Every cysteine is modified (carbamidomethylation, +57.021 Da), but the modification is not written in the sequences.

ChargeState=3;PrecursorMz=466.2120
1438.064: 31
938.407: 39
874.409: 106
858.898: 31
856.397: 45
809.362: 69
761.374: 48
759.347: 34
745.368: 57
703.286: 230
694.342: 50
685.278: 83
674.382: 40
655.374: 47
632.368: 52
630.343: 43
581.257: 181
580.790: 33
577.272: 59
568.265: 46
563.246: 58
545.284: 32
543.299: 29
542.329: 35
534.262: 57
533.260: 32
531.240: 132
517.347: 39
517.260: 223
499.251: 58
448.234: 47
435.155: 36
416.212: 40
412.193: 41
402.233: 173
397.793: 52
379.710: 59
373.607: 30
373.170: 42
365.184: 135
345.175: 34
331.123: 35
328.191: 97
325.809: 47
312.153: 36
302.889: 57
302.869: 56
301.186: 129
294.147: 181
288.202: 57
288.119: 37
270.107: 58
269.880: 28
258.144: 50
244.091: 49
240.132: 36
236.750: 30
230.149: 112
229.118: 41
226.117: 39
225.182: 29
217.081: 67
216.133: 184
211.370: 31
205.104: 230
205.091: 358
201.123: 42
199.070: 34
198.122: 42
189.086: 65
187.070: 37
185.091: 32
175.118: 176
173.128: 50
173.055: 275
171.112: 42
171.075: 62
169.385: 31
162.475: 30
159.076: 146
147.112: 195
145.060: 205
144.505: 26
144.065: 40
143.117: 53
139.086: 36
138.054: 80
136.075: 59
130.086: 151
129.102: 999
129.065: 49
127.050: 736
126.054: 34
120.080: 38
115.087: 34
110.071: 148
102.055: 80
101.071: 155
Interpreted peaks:
* 102.055 = imm. E
* 129.102 = y1-H2O
* 130.086 = y1-NH3
* 145.060 = a2
* 147.112 = y1
* 173.055 = b2
* 230.149 = y2-CH4SO
* 244.091 = b3
* 270.107 = internal DTA-H2O
* 288.119 = internal DTA
* 294.147 = y2
* 301.186 = y3-CH4SO
* 331.123 = b4
* 345.175 = internal SKE
* 365.184 = y3
* 373.170 = internal KED
* 402.233 = y4-CH4SO
* 416.212 = internal ASKE
* 435.155 = internal DTAM[+15.9949]
* 517.260 = y5-CH4SO
* 563.246 = y5-H2O
* 568.265 = y10-H2O++
* 577.272 = y10++
* 581.257 = y5
* 630.343 = y6-CH4SO
* 685.278 = b7-H2O
* 694.342 = y6
* 703.286 = b7
* 745.368 = y7-CH4SO
* 809.362 = y7
* 874.409 = y8-CH4SO
* 938.407 = y8
Peptide call: GDASKEDIDTAM[+15.9949]K
How sure: very high
Modifications: oxidation on M12; Elemental formula: C55H93N15O25S; Calculated mass: 1395.6188 Da; Mass error: -3.3 ppm; Cleavages seen: 10 of 12; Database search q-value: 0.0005; Protein match: Hydroxyacyl-coenzyme A dehydrogenase, mitochondrial (Hadh, Q61425); Position in protein: 237-249

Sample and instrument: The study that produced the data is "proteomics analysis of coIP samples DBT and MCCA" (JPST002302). organism=Mus musculus. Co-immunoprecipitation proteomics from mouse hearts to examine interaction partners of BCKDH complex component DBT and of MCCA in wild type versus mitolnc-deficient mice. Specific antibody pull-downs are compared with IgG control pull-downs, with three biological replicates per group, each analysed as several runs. Cleavage enzyme: trypsin. Instrument used: Q Exactive. Fragmentation used: HCD.